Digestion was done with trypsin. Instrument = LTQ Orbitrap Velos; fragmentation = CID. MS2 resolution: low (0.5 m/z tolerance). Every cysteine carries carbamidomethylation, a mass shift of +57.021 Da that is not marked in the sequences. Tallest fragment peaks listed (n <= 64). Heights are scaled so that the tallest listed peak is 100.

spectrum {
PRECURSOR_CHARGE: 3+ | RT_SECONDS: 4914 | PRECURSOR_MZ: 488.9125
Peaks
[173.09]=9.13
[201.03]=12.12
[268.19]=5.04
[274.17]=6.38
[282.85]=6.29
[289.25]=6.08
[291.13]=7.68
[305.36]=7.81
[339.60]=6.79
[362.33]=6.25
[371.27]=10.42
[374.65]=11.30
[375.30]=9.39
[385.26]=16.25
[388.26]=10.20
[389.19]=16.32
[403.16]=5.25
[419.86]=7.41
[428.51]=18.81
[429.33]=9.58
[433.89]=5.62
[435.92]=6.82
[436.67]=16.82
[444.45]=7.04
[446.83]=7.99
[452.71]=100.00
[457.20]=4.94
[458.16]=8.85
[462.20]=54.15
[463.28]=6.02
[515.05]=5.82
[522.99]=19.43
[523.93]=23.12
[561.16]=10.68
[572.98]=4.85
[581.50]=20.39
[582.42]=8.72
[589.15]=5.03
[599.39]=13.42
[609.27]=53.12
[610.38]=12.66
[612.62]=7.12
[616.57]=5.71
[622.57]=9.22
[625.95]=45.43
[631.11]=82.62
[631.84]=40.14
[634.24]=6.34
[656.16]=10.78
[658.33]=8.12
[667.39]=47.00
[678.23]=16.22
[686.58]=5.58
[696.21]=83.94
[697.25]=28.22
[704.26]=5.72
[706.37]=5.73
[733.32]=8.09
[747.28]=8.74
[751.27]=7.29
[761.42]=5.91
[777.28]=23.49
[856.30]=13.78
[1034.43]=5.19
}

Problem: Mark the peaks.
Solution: b2 at 268.19, y6-H2O(2+) at 339.60, b6(2+) at 385.26, y7(2+) or b7(2+) at 428.51, y4 at 462.20, y4 iso1 at 463.28, y10(2+) at 599.39, y5 or b5 at 609.27, b11(2+) at 656.16, y11-H2O(2+) at 658.33, y11(2+) at 667.39, y6-H2O at 678.23, y6 at 696.21, y6 iso1 at 697.25, b6-H2O at 751.27, y7 or b7 at 856.30

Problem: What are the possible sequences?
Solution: {"MK(+8)VELCSFSGYK(+8)": "99%"}

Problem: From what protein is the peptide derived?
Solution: Large ribosomal subunit protein eL24 (RPL24, P83731), residues 1 to 12.